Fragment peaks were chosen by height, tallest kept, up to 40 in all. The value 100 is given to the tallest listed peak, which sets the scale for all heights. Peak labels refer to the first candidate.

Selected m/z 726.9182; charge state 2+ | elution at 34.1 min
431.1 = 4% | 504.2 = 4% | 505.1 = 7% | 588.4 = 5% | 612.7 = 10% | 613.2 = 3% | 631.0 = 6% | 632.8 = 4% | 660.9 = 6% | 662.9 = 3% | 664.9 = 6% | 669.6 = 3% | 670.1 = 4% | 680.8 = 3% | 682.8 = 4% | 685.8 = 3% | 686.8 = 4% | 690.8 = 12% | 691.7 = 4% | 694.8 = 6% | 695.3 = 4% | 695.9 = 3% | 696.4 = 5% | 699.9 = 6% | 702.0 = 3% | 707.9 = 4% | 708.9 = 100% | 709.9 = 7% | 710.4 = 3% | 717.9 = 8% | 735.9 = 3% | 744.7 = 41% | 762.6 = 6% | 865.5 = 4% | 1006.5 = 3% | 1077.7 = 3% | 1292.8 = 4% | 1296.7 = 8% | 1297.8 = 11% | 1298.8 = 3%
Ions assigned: 588.4 is y2; 717.9 is precursor-H2O^2; 865.5 is b6; 1006.5 is y6; 1077.7 is y7
Rank 1: [+304.2071]-AATTSEHK[+304.2071]
Chance of being right: 0.90
Error: -0.8 ppm
Explained intensity: 7%
Bonds covered: 3 of 7
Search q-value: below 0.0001
Protein match: Putative secreted protease (KY5_3060c, A0A291Q939)
Organism: Streptomyces formicae
Measured neutral mass: 1451.822 Da

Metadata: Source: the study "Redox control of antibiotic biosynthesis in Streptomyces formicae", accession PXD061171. The sample originates from Streptomyces formicae. Conditions of this sample: material: whole-cell biomass; medium: SFM agar; time: 5 days growth. The digesting enzyme was trypsin. Spectra from Orbitrap Eclipse, fragmentation method CID. Fragments were measured at unit resolution, so match them within 0.5 m/z.